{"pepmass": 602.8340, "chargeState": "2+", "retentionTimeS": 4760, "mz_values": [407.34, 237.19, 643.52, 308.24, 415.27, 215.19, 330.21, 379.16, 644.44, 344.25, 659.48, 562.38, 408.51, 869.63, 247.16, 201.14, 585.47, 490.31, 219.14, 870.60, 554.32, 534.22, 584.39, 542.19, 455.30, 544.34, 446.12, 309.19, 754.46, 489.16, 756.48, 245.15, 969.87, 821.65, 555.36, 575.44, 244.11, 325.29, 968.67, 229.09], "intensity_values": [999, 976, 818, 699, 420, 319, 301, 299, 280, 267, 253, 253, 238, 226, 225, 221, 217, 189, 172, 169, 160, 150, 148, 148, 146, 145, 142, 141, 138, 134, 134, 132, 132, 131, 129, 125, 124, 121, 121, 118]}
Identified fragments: 237.19 = y2, 643.52 = y6, 215.19 = b2, 344.25 = b3, 415.27 = b4, 562.38 = b5, 659.48 = b6, 756.48 = b7, 869.63 = b8, 968.67 = b9, 219.14 = y2-H2O, 544.34 = b5-H2O, 644.44 = y6 iso1
Leading candidate: TIEAFPPIVFA
Posterior probability: 99%
Also possible: none found
PTMs: none
Chemical formula: C60H89N11O15
Precursor error: -0.4 ppm
Cleavages seen: 8 of 10
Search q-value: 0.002
Observed mass: 1203.653 Da

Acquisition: Sample species: Arabidopsis thaliana. Sample conditions: genotype: DCS4 overexpression (Flag tag); treatment: immunoprecipitation bait DCS4 (Flag tag). Enzyme: trypsin. MS2 spectra: HCD, acquired on Orbitrap Fusion. Fragments were measured at unit resolution, so match them within 0.5 m/z.